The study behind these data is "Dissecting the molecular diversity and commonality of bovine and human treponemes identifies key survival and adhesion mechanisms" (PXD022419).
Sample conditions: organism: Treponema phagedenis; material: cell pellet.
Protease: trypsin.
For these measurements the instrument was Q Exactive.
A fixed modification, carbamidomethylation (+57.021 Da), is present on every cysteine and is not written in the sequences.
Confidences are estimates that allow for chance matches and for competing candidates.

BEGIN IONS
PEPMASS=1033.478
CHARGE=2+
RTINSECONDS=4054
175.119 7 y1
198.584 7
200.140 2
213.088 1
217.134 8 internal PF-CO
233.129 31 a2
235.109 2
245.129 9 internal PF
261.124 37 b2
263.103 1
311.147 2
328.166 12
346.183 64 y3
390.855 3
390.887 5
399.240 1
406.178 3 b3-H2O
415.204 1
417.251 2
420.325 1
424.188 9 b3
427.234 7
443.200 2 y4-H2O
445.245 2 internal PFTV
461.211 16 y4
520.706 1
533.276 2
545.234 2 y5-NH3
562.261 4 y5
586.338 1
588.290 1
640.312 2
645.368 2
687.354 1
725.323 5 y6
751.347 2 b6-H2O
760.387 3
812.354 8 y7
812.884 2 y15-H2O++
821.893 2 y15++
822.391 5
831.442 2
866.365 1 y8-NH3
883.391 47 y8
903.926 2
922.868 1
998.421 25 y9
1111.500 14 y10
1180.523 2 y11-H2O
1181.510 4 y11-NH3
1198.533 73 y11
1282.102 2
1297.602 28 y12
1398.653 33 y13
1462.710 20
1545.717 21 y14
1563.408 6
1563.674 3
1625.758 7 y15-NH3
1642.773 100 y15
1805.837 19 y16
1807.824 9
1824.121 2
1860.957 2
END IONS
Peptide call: YPYPFTVSLDASYTN(+0.98)GNR [0.98]
Modified residues: deamidation on N15
Explained intensity: 84%
Backbone bonds with an ion: 15 of 17
Source protein: PASTA domain protein (FUT82_08320, A0A0B7GVH5)
Position in protein: 273-290
Precursor neutral mass: 2064.941 Da
Order not fixed by the main ion series: Y1-P2, G16-N17